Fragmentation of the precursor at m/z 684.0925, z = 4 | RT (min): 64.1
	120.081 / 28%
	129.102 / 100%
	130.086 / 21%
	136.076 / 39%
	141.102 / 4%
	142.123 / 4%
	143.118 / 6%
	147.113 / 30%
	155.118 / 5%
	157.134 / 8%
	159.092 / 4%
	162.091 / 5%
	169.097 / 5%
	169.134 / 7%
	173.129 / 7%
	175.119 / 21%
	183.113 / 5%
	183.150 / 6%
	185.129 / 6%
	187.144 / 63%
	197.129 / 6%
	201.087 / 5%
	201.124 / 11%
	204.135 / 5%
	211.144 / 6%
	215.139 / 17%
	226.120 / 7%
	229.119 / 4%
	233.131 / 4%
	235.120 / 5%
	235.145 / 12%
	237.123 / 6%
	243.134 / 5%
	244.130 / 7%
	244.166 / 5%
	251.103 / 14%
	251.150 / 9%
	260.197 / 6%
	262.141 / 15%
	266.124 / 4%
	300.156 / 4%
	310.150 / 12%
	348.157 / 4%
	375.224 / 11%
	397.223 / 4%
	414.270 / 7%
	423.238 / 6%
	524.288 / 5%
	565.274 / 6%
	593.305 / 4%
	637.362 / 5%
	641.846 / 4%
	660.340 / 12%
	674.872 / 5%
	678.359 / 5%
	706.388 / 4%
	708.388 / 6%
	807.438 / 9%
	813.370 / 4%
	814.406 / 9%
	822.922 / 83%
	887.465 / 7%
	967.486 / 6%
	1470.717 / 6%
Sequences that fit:
1. TIATHLSTLSNDSTEHAM[+15.9949]VGYILDK	very likely, 90%
Modifications: oxidation on M18; Monoisotopic mass: 2732.3327 Da; Mass error: +3.0 ppm; Matched intensity: 47%; Observed mass: 2732.341 Da
Fragment annotation:
ion	m/z
y1-H2O	129.102
y1-NH3	130.086
imm(Y)	136.076
y1	147.113
a2	187.144
b2-H2O	197.129
b2	215.139
y2-H2O	244.130
y2	262.141
ATH internal	310.150
y3	375.224
IATH internal	423.238
b5	524.288
b6	637.362
b7-H2O	706.388
y6	708.388
b8-H2O	807.438

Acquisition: Sample organism: Treponema denticola ATCC 35405. Digested with trypsin. Instrument and fragmentation method: Q Exactive, HCD.